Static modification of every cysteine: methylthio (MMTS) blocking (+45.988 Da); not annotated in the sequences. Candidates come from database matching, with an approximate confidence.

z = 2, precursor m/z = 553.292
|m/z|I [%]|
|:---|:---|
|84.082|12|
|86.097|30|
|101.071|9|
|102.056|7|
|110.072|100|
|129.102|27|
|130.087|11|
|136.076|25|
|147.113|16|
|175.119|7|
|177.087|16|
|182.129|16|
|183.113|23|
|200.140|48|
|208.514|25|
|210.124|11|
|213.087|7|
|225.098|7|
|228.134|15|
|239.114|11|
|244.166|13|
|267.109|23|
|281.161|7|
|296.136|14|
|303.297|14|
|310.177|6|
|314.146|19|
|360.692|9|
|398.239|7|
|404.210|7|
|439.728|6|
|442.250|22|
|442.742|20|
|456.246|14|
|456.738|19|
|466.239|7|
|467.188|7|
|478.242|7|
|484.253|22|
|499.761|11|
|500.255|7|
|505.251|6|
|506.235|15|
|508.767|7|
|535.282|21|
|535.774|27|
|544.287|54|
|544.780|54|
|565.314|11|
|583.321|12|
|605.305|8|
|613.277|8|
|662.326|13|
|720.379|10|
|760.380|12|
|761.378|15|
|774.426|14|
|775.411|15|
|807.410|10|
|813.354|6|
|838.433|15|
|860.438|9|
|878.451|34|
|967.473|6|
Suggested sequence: QVASHVGLHSA
Probability: 0.99
Other possibilities: none found
PTMs: none; Formula: C47H76N16O15; Bonds covered: 8 of 10; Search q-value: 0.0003; Source protein: Pre-mRNA-processing factor 19 (Prpf19, Q99KP6); Neutral mass: 1104.569 Da; Cleavage: one end was not made by the enzyme
Fragment matches:
ion	m/z
imm L/I	86.097
a1	101.071
imm H	110.072
y2	177.087
a2	200.140
b2-H2O	210.124
internal-SH	225.098
b2	228.134
b3-H2O	281.161
y3-H2O	296.136
y3	314.146
y7(2+)	360.692
y8(2+)	404.210
y9(2+)	439.728
b9-H2O(2+)	456.246
b9-NH3(2+)	456.738
y5-H2O	466.239
y5	484.253
b10-H2O(2+)	499.761
b10-NH3(2+)	500.255
b5-H2O	505.251
b5-NH3	506.235
b10(2+)	508.767
precursor-H2O(2+)	544.287
precursor-NH3(2+)	544.780
y6-H2O	565.314
y6	583.321
b6-NH3	605.305
b7-NH3	662.326
y7	720.379
b8-H2O	774.426
b8-NH3	775.411
y8	807.410
y9-H2O	860.438
y9	878.451

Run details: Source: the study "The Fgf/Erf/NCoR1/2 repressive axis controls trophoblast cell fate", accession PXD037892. The biological source of the sample is Mus musculus. The sample: strain: TSGFP trophoblast stem cell line; material: trophoblast stem cells; genotype: Tbl1x-3xFlag overexpression; treatment: PD0325901; dose: 3 µM; extract: anti-FLAG co-immunoprecipitation of nuclear extract, on-bead digest; method: Q Exactive HF. Peptides were produced with trypsin as the protease. Fragmentation mode: HCD.